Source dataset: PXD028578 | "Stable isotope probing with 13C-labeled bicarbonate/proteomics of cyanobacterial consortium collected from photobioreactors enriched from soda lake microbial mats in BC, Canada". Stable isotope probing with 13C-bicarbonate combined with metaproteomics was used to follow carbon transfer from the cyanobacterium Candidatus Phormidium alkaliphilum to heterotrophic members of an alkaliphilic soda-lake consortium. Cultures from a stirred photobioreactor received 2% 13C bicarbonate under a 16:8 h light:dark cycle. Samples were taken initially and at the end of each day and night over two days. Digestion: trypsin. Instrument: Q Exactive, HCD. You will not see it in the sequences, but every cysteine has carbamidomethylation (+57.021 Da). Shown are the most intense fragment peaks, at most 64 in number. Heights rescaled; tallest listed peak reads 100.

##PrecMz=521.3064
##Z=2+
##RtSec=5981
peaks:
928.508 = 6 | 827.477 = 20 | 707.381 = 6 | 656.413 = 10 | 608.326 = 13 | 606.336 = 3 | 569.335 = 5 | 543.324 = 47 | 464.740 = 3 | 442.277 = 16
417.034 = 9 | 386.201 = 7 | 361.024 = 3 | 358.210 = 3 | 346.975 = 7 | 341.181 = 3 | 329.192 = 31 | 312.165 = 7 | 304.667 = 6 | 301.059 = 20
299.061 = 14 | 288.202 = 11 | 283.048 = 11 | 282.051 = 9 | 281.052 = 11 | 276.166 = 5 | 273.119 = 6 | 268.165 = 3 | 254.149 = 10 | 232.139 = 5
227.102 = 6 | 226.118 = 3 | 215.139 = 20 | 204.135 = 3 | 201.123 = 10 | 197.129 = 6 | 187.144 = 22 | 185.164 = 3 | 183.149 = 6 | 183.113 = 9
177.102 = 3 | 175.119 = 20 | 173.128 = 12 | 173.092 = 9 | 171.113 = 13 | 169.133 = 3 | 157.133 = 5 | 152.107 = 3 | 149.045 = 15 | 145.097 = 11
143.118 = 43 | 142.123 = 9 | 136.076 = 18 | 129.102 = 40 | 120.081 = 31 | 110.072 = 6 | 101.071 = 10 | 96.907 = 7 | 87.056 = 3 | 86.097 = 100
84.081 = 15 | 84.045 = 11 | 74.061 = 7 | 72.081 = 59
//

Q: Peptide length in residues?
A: Its length is 10 residues.

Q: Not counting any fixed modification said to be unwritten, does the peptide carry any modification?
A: No, nothing to report.

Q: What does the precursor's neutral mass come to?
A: It comes to 1040.598 Da, via (m/z − 1.00728) × 2.

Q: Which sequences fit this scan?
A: LTGNITLPGR (high, 99%)

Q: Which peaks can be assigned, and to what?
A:
86.097 → immonium L/I
543.324 → y(5)
329.192 → y(3)
187.144 → a(2)
215.139 → b(2)
175.119 → y(1)
827.477 → y(8)
442.277 → y(4)
656.413 → y(6)
254.149 → b(3)-H2O
74.061 → immonium T
312.165 → y(3)-NH3
386.201 → b(4)
197.129 → b(2)-H2O
273.119 → int(TGN)
928.508 → y(9)
232.139 → y(2)
87.056 → immonium N
268.165 → int(LPG)
358.210 → a(4)

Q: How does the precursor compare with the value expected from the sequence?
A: Theory gives m/z 521.3062; the error is then +0.4 ppm.

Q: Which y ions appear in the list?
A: y1, y2, y3, y4, y5, y6, y8 and y9.

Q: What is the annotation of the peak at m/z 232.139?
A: That's y(2) at m/z 232.139, in other words the last 2 residues (GR), charge 1+.

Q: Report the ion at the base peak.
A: Peak m/z 86.097 -> immonium L/I: the immonium ion of leucine or isoleucine.